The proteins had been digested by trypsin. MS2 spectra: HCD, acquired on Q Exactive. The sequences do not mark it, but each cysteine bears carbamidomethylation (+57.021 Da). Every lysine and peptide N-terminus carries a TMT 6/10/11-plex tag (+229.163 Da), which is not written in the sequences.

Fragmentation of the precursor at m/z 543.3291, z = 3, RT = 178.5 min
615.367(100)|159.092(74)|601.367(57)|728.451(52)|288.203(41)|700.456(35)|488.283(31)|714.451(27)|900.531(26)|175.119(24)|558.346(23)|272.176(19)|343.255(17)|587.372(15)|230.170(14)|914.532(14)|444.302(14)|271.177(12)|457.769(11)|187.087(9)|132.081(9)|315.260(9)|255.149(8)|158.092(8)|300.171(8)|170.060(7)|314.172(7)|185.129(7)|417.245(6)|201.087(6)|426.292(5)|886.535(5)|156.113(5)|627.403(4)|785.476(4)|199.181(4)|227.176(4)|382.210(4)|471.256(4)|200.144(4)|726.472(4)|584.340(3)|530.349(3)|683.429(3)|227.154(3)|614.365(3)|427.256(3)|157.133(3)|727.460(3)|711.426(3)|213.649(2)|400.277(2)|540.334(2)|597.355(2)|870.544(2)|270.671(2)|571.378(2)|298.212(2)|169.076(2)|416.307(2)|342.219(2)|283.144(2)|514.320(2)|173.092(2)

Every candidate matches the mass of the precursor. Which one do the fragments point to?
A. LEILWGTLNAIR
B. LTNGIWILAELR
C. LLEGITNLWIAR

Answer: B (LTNGIWILAELR).

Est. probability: 99%
Ions assigned: 615.367 (b4), 159.092 (immonium W), 601.367 (y5), 728.451 (b5), 288.203 (y2), 700.456 (a5), 488.283 (y4), 714.451 (y6), 900.531 (y7), 175.119 (y1), 558.346 (b3), 272.176 (internal IW-CO), 343.255 (b1), 587.372 (a4), 230.170 (cleaved tag), 914.532 (b6), 444.302 (b2), 271.177 (y2-NH3), 315.260 (a1), 158.092 (y1-NH3), 300.171 (internal IW), 314.172 (internal LAE), 185.129 (internal LA), 417.245 (y3), 201.087 (internal AE), 426.292 (b2-H2O), 886.535 (a6), 199.181 (internal IL-CO), 227.176 (internal IL), 471.256 (y4-NH3), 584.340 (y5-NH3), 530.349 (a3), 427.256 (internal ILAE), 157.133 (internal LA-CO), 711.426 (b5-NH3), 540.334 (b3-H2O), 597.355 (b4-H2O), 298.212 (internal ILA), 416.307 (a2), 173.092 (internal AE-CO)